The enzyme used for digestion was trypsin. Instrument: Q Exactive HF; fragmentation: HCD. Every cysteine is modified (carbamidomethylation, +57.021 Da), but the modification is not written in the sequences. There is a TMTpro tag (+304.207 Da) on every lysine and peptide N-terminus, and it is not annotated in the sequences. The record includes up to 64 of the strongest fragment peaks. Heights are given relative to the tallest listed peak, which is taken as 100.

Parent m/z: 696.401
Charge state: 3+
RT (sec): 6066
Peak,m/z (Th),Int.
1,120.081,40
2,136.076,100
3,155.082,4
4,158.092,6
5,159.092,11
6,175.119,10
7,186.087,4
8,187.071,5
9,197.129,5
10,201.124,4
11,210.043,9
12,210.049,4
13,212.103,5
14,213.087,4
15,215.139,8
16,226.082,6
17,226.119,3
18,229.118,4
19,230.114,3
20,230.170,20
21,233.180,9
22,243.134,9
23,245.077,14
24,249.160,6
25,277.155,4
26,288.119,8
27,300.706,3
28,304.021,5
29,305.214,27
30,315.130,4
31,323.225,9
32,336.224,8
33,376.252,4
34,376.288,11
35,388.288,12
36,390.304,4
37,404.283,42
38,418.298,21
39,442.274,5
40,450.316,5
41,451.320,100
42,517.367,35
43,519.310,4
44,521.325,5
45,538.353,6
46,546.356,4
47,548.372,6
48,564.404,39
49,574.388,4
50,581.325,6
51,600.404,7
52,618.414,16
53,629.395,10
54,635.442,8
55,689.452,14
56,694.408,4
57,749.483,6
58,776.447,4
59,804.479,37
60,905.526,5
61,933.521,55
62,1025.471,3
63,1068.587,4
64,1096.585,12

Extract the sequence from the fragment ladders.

The uncharged mass of the precursor at m/z 696.401 (3+) is 2086.181 Da.

The y series goes from the C-terminus, and its starting value is water plus a proton (19.018):
y1 451.320: +432.302 = K(+304.21)
y2 564.404: +113.084 = L/I
y3 635.442: +71.038 = A
y4 749.483: +114.041 = N
The gap from the last y ion to the whole peptide (MH+) is 1337.71, which corresponds to residues left unassigned

The b-ion series, read from the N-terminus, with a start of 1.007 (one proton):
b1 404.283: +403.276 = V with the terminal +304.21
b2 517.367: +113.084 = L/I
b3 618.414: +101.047 = T
b4 689.452: +71.038 = A
b5 804.479: +115.027 = D
b6 933.521: +129.042 = E
b7 1096.585: +163.064 = Y

Between the cleavages of b 1096.585 and y 749.483, by the precursor mass: 242.13 = perhaps E + L/I (order unknown)

Putting the steps together: VLTADEY<242.13>NALK. This is not a full sequence. L = Leu or Ile.

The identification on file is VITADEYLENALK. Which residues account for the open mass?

242.13 Da is LE, whose residues add up to 242.127.
The peptide's calculated mass is 2086.181 Da.

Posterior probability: 99%
Interpreted peaks: y1 451.320 | y2 564.404 | y3 635.442 | y4 749.483 | b1 404.283 | b2 517.367 | b3 618.414 | b4 689.452 | b5 804.479 | b6 933.521 | b7 1096.585 | b3-H2O 600.404 | a1 376.288 | a6 905.526 | a7 1068.587 | internal NA-CO 158.092 | internal NA 186.087 | internal AD 187.071 | internal IT-H2O 197.129 | internal IT 215.139 | internal LE 243.134 | internal DE 245.077 | internal YL-CO 249.160 | internal YL 277.155 | internal TAD 288.119 | internal ENA 315.130 | immonium Y 136.076 | cleaved tag 305.214